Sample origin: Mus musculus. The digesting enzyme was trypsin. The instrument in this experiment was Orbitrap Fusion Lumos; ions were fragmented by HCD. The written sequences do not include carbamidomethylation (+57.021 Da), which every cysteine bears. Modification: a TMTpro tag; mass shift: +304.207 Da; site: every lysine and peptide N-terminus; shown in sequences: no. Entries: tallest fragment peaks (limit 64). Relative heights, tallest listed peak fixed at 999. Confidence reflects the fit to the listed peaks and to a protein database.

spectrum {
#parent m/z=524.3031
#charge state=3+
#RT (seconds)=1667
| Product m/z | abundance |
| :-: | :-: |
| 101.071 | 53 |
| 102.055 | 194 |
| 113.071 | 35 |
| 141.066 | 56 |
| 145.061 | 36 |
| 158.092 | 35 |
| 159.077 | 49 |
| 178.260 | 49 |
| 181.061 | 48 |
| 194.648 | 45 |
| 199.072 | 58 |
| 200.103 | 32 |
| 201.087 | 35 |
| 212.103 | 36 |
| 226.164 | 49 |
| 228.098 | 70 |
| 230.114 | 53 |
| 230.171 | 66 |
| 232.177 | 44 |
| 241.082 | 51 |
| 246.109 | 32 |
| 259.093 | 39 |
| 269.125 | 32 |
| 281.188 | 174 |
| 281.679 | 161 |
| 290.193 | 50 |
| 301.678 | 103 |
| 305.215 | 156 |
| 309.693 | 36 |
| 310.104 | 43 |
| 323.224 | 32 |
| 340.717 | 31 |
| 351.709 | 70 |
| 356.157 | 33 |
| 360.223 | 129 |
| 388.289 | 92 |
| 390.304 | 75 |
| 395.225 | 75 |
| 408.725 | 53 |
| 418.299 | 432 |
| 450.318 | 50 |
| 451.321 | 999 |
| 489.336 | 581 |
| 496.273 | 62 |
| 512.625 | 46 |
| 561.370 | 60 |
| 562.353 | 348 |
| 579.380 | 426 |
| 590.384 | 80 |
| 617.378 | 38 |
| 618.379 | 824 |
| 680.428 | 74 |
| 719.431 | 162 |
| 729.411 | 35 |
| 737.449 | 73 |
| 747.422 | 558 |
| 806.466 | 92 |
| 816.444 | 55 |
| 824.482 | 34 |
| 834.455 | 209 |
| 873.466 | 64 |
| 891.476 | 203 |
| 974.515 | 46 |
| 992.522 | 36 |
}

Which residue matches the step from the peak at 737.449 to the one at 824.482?
gap=87.033; residue=serine (S); residue mass=87.032

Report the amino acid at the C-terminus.
K = lysine.

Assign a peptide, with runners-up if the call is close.
LAEESGTQK
Assignment confidence: firm

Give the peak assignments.
101.071 immonium Q, 102.055 immonium E, 141.066 internal GT-H2O, 145.061 internal SG, 159.077 internal GT, 201.087 internal AE, 212.103 internal TQ-H2O, 226.164 y1^2, 228.098 internal SGT-H2O, 230.114 internal TQ, 241.082 internal EE-H2O, 246.109 internal SGT, 259.093 internal EE, 281.679 y2-NH3^2, 290.193 y2^2, 305.215 cleaved tag, 340.717 y3^2, 360.223 y4-H2O^2, 390.304 a1, 418.299 b1, 451.321 y1, 489.336 b2, 561.370 y2-H2O, 562.353 y2-NH3, 579.380 y2, 590.384 a3, 618.379 b3, 680.428 y3, 719.431 a4, 729.411 b4-H2O, 737.449 y4, 747.422 b4, 806.466 y5-H2O, 816.444 b5-H2O, 824.482 y5, 834.455 b5, 873.466 b6-H2O, 891.476 b6, 974.515 b7-H2O, 992.522 b7

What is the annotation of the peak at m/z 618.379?
m/z 618.379 is labelled b3, which refers to the first 3 residues (LAE), charge 1+.

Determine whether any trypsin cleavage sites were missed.
Count: 0.

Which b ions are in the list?
b1, b2, b3, b4, b5, b6 and b7.